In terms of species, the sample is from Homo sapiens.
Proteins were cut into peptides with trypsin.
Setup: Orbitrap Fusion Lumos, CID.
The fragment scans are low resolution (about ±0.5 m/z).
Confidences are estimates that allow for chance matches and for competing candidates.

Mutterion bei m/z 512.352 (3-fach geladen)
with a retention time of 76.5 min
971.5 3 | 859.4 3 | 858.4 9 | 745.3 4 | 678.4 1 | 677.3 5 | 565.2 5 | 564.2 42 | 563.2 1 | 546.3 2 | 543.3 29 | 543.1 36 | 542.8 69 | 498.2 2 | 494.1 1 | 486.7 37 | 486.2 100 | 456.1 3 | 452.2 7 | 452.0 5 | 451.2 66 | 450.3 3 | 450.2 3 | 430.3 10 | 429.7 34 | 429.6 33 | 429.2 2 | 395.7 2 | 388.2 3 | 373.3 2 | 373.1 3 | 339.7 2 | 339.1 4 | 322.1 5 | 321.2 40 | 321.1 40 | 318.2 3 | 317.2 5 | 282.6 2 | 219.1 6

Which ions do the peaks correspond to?
282.6 y2^2 | 339.1 y3^2 | 373.1 b4^2 | 429.7 b5^2 | 451.2 y1 | 452.0 y1 isotope | 486.2 b6^2 | 542.8 b7^2 | 546.3 y2-H2O | 564.2 y2 | 565.2 y2 isotope | 677.3 y3 | 678.4 y3 isotope | 745.3 b4 | 858.4 b5 | 859.4 b5 isotope | 971.5 b6

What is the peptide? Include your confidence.
[TMTpro]-IVEVLLIK[TMTpro]
Match probability: 0.95

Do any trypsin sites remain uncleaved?
Count: 0.